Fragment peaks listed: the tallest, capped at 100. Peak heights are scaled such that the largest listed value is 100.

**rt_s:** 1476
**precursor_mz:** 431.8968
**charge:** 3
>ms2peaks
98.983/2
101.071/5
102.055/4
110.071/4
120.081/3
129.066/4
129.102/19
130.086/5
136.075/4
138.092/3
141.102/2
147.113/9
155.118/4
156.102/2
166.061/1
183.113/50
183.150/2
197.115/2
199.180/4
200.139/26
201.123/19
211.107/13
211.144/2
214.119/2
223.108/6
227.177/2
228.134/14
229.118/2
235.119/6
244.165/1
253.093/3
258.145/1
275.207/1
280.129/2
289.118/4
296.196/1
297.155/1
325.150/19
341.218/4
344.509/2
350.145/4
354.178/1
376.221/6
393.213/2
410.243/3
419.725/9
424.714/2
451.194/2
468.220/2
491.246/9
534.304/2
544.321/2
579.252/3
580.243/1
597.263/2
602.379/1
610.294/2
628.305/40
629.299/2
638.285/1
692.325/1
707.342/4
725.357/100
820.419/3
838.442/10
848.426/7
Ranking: {"EVNILPHDTQK": "high"}
Elemental formula: C56H92N16O19; Monoisotopic mass: 1292.6725 Da; Mass error: -3.0 ppm; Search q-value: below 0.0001; Protein's organism: Sordaria macrospora; Order not fixed by the main ion series: E1-V2, N3-I4
Ion assignments:
101.071: Q immonium
102.055: a1
110.071: H immonium
129.102: y1-H2O
130.086: y1-NH3
138.092: y2++
147.113: y1
183.150: LP-CO internal
199.180: IL-CO internal
200.139: NI-CO internal
201.123: a2
211.107: b2-H2O
211.144: LP internal
214.119: VN internal
227.177: IL internal
228.134: NI internal
229.118: b2
235.119: PH internal
253.093: HD internal
258.145: y2-NH3
325.150: b3-H2O
341.218: NIL internal
350.145: PHD internal
354.178: y6-H2O++
376.221: y3
419.725: y7++
451.194: PHDT internal
491.246: y4
579.252: PHDTQ internal
610.294: y5-H2O
628.305: y5
707.342: y6-H2O
725.357: y6
838.442: y7

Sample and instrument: Sample source (organism): Sordaria macrospora. The sample: strain: R19027 (wild type); genotype: wild type; genome: PRJNA391581; material: mycelium; time: 7 days; medium: BMM liquid medium; method: trypsin digestion, pH 8. The protease used was trypsin.